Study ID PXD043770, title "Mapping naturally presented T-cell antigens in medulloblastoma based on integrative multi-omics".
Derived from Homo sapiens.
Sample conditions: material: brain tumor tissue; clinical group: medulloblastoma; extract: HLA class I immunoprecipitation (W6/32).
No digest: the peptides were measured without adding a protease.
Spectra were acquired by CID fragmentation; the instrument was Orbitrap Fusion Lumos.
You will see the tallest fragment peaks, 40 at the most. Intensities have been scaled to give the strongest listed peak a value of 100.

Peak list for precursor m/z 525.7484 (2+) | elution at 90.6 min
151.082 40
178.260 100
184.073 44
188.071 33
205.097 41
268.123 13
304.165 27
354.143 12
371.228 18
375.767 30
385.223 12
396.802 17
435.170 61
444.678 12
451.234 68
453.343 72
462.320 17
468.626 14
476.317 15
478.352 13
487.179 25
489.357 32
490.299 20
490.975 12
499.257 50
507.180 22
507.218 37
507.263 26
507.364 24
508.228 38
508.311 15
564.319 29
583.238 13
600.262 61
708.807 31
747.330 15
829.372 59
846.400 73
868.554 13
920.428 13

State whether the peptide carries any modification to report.
No reportable modification.

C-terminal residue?
Tryptophan (W).

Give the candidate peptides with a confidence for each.
DEAGNLFVW - 99%

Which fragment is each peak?
y1	205.10
y2	304.17
y3	451.23
b5	487.18
y4	564.32
b6-17	583.24
b6	600.26
b7	747.33
b8-17	829.37
b8	846.40

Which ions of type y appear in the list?
y1, y2, y3 and y4.

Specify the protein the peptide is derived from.
Enhancer of mRNA-decapping protein 4 (EDC4, Q6P2E9), residues 196 to 204.

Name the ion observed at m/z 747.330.
The peak at m/z 747.330 belongs to b7, i.e. the first 7 residues (DEAGNLF), charge 1+.

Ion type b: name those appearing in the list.
b5, b6, b7 and b8.